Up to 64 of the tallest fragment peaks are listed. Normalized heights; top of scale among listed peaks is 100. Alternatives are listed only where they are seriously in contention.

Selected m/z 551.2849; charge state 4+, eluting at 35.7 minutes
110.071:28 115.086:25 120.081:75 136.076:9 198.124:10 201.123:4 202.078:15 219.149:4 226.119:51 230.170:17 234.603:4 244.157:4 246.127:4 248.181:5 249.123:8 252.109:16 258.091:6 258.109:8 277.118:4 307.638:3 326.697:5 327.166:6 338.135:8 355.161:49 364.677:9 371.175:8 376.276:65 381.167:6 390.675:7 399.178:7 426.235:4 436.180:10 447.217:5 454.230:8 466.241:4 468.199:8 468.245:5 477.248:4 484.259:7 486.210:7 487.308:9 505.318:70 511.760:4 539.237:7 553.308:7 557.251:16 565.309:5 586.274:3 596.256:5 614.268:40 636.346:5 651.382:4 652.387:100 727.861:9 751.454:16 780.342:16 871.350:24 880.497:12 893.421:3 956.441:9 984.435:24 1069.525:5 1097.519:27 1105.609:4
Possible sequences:
* HNFSAGPC[Carbamidomethyl]ILPQEVFEK[TMT6plex] (confident)
Modified residues: carbamidomethylation on C8 and a TMT 6/10/11-plex tag on K17
Molecular formula: C97[13C]4H153N24[15N]O28S
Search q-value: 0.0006
Measured neutral mass: 2201.110 Da
Residues whose order the peaks leave open: H1-N2, P7-C8, P11-Q12
Peak labels:
y1+ 376.276
y2+ 505.318
y3+ 652.387
y3++ 326.697
y4+ 751.454
y5+ 880.497
y7+ 1105.609
y7++ 553.308
b2+ 252.109
b3+ 399.178
b4+ 486.210
b5+ 557.251
b6+ 614.268
b6++ 307.638
b8+ 871.350
b8++ 436.180
b9+ 984.435
b10+ 1097.519
y2-H2O+ 487.308
y2-H2O++ 244.157
b3-H2O+ 381.167
b4-H2O+ 468.199
b4-H2O++ 234.603
b5-H2O+ 539.237
b6-H2O+ 596.256
a6+ 586.274
a9+ 956.441
a10+ 1069.525
int(PQ-CO) 198.124
int(PQ) 226.119
int(FE-CO) 249.123
int(PC[Carbamidomethyl]) 258.091
int(QE) 258.109
int(FE) 277.118
int(PQE) 355.161
int(PC[Carbamidomethyl]I) 371.175
int(PQEV) 454.230
int(LPQE) 468.245
int(PC[Carbamidomethyl]IL) 484.259
imm H 110.071
imm F 120.081
cleaved tag 230.170

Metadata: Sample species: Chryseobacterium sp. P567. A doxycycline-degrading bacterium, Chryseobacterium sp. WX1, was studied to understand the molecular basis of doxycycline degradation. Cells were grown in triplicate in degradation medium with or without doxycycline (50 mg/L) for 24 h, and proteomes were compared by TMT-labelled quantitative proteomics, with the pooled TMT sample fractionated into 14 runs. Sample conditions: strain: WX1; material: cells; time: 24 h; medium: doxycycline degradation medium. The peptides result from digestion with trypsin. Acquisition details: instrument Orbitrap Exploris 480, fragmentation HCD.